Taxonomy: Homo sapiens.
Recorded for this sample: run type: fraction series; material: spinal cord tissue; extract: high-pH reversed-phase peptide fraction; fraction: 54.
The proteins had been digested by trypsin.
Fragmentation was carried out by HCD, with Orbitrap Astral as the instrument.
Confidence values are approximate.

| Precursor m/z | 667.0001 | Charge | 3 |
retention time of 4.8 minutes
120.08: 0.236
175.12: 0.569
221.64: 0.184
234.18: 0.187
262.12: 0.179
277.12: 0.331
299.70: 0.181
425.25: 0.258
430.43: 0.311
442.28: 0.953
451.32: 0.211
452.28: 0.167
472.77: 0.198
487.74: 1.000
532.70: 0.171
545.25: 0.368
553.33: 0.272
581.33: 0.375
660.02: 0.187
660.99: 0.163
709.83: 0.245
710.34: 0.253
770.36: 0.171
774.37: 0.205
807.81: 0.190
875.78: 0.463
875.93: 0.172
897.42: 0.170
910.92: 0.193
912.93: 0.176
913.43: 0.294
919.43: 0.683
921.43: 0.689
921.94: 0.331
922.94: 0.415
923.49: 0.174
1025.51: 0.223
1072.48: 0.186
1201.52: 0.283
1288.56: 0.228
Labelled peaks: y1 = 175.12, y4 = 442.28, y4 2+ = 221.64, y5 2+ = 299.70, y8 2+ = 487.74, y9 2+ = 545.25, y12 2+ = 709.83, y13 2+ = 774.37, b1 = 452.28, b2 = 581.33, b6 = 1025.51, b13 2+ = 912.93, y4-NH3 = 425.25, y9-NH3 = 1072.48, y10-NH3 = 1201.52, y11-NH3 = 1288.56, b10-H2O 2+ = 770.36, a2 = 553.33, parent-H2O 3+ = 660.99, immonium F = 120.08, y12 2+ isotope = 710.34, b13 2+ isotope = 913.43
Best hit: [TMTpro]-FELSEN[Deamidated]C[Carbamidomethyl]SERPGLR (0.99)
Precursor error: -0.8 ppm; Explained intensity: 57%; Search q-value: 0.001; Species: Homo sapiens; Precursor neutral mass: 1997.978 Da